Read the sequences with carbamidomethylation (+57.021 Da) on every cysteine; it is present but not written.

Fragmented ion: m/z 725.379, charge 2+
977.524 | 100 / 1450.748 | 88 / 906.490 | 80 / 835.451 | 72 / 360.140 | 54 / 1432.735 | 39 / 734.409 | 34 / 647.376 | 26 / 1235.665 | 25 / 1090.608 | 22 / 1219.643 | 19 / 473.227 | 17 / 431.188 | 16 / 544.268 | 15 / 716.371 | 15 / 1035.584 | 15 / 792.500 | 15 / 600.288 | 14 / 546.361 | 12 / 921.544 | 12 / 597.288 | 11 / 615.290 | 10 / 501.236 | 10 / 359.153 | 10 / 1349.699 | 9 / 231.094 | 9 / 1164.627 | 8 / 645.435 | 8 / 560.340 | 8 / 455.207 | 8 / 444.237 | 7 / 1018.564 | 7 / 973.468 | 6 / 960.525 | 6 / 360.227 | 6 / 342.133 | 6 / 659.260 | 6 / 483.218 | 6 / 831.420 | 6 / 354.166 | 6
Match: TQ(deam)EIAATSSTVNVK (98%)
Modifications: deamidation on Q2; Matched intensity: 61%; Bonds covered: 9 of 13; Protein: SusC-like TonB-dependent receptor (Fjoh_0403, A5FMY7); Observed mass: 1448.743 Da
Ions assigned:
977.524	y10
906.490	y9
835.451	y8
360.140	b3
734.409	y7
647.376	y6
1090.608	y11
1219.643	y12
473.227	b4
544.268	b5
716.371	precursor-H2O++
597.288	b6-H2O
615.290	b6
231.094	b2
560.340	y5
455.207	b4-H2O
360.227	y3
342.133	b3-H2O

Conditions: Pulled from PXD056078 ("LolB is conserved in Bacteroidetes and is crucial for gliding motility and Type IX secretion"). The biological material was derived from Flavobacterium johnsoniae. The peptides come from proteins digested with trypsin. Data were collected on timsTOF Pro.